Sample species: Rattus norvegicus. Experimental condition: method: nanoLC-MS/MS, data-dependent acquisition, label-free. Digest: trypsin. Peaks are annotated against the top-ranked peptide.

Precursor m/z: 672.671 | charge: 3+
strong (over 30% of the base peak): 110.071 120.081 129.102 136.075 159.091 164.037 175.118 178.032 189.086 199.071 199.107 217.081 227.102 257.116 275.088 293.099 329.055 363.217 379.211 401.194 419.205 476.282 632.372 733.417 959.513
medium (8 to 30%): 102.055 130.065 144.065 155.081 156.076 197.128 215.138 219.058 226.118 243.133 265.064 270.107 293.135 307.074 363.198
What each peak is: 102.055: imm(E), 159.091: imm(W), 175.118: y1, 189.086: a2, 199.071: b2-H2O, 217.081: b2, 270.107: b3-H2O, 363.198: y3, 476.282: y4, 632.372: y6, 733.417: y7, 959.513: y9
Best candidate: DTANWLEINPETGVISTR
Chance of being right: 0.90
Could also be: none found
Mods: none; Formula: C87H138N24O31; Calculated monoisotopic mass: 2014.9960 Da; Explained intensity: 33%; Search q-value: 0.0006; Source protein: Cadherin-1 (Cdh1, Q9R0T4); Location: 532-549; Taxon: Rattus norvegicus; Order not shown by the fragments: D1-T2, A3-N9, P10-E11, G13-V14, S16-T17